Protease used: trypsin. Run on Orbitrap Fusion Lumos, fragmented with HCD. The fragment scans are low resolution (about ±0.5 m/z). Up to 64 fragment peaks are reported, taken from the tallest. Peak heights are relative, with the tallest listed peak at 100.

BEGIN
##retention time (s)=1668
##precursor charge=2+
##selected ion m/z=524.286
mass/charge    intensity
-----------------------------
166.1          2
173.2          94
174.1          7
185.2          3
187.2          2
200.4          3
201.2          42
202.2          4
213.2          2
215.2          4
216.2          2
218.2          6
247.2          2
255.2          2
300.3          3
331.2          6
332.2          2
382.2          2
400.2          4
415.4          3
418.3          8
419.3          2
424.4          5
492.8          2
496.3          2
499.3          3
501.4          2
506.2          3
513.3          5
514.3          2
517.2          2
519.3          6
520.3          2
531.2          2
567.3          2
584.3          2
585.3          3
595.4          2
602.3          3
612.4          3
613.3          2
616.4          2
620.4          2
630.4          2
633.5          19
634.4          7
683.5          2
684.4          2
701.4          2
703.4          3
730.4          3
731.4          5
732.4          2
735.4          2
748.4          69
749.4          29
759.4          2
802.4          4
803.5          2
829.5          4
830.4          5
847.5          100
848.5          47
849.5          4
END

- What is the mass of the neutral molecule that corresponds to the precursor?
  The value is 1046.557 Da, the product of (m/z − 1.00728) and 2.

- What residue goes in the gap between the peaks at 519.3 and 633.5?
  The spacing comes out at 114.2. That corresponds to asparagine (N), residue mass 114.0.

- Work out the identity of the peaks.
  218.2 -> y2 +AK, 331.2 -> y3 +L, 418.3 -> y4 +S, 519.3 -> y5 +T, 633.5 -> y6 +N, 748.4 -> y7 +D, 847.5 -> y8 +V, 201.2 -> b2 +SL, 300.3 -> b3 +V, 630.4 -> b6 +DNT, 400.2 -> y4-H2O, 616.4 -> y6-NH3, 730.4 -> y7-H2O, 731.4 -> y7-NH3, 829.5 -> y8-H2O, 612.4 -> b6-H2O, 173.2 -> a2, 602.3 -> a6, 802.4 -> a8, 419.3 -> y4 isotope, 520.3 -> y5 isotope, 634.4 -> y6 isotope, 732.4 -> y7-NH3 isotope, 749.4 -> y7 isotope, 848.5 -> y8 isotope

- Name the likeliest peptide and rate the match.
  * SLVDNTSLAK [almost certain]

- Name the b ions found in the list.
  b2, b3 and b6.

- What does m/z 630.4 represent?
  The peak at m/z 630.4 is the ion b6, which here means the first 6 residues (SLVDNT), charge 1+.

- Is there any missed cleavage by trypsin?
  There are none.

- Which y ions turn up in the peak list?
  y2, y3, y4, y5, y6, y7 and y8.